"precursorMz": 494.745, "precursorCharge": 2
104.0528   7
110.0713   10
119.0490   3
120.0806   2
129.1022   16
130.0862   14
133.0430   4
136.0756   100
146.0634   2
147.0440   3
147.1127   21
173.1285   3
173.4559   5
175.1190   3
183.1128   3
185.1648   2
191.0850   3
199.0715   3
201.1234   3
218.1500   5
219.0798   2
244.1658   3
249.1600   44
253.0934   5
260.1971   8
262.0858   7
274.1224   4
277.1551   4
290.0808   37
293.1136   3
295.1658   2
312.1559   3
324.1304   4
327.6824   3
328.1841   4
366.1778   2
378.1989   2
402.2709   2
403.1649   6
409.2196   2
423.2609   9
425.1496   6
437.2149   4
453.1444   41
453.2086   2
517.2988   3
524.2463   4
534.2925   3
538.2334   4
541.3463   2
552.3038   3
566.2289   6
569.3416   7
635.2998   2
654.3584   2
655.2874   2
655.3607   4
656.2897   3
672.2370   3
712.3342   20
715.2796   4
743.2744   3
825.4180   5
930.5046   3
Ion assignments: y1-H2O at 129.10, y1-NH3 at 130.09, imm C(cam) at 133.04, imm Y at 136.08, y1 at 147.11, a2 at 249.16, y2 at 260.20, internal C(cam)E-CO at 262.09, internal IC(cam) at 274.12, b2 at 277.16, internal C(cam)E at 290.08, internal EY at 293.11, internal IC(cam)E at 403.16, y3 at 423.26, internal C(cam)EY at 453.14, y4-H2O at 534.29, a4 at 538.23, y4 at 552.30, b4 at 566.23, y5 at 712.33, y6 at 825.42
Possible sequences:
1. YIC(cam)EYIK, high, 99%
PTMs: carbamidomethylation on C3 | Formula: C46H69N9O13S | Calculated mass: 987.4736 Da | Organism: Fusobacterium nucleatum
Another precursor seems to contribute: MSLHDAIAK, 2+, precursor 493.26. Ions: y2 at 218.15, b2 at 219.08, y4 at 402.27, y5 at 517.30, y6 at 654.36, b6 at 655.29

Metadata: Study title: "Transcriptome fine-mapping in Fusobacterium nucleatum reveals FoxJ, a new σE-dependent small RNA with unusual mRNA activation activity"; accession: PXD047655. The sample analysed here came from Fusobacterium nucleatum subsp. nucleatum ATCC 23726. Experimental condition: strain: ATCC 23726; material: cells; genome: NZ_CP028109.1. The peptides result from digestion with trypsin. Fragmentation was carried out by HCD, with Orbitrap Fusion as the instrument.